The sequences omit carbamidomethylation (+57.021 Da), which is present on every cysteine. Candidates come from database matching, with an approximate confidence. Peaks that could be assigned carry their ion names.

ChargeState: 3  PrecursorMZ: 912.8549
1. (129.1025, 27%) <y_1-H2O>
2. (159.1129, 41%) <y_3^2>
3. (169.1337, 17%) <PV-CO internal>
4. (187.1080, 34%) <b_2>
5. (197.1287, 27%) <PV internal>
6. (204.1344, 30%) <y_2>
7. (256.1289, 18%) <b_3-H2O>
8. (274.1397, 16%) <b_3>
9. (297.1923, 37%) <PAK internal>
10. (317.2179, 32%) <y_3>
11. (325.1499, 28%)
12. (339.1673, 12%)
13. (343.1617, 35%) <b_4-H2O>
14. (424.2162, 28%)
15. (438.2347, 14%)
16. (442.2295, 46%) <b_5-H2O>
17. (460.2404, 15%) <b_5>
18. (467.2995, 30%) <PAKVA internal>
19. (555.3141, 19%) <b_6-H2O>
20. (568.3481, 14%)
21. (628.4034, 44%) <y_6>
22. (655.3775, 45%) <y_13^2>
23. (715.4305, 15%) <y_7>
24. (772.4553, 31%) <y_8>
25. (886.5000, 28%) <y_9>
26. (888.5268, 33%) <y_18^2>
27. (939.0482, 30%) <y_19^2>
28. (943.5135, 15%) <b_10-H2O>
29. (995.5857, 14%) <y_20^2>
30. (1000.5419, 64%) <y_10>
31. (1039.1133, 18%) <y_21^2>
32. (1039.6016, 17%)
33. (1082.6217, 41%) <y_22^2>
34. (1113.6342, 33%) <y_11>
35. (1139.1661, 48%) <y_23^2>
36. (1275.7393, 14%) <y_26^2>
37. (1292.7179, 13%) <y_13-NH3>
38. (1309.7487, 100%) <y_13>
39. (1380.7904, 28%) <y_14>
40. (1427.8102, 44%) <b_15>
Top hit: SVSSVLSSLTPAKVAPVINNGSPTILGK
Chance of being right: 0.99
Elemental formula: C121H210N32O39
Calculated mass: 2735.5433 Da
Error: -0.2 ppm
Intensity explained: 90%
Organism: Homo sapiens
Observed mass: 2735.543 Da

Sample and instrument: The sample material stems from Homo sapiens. The proteins underwent trypsin digestion. Frag. method: HCD.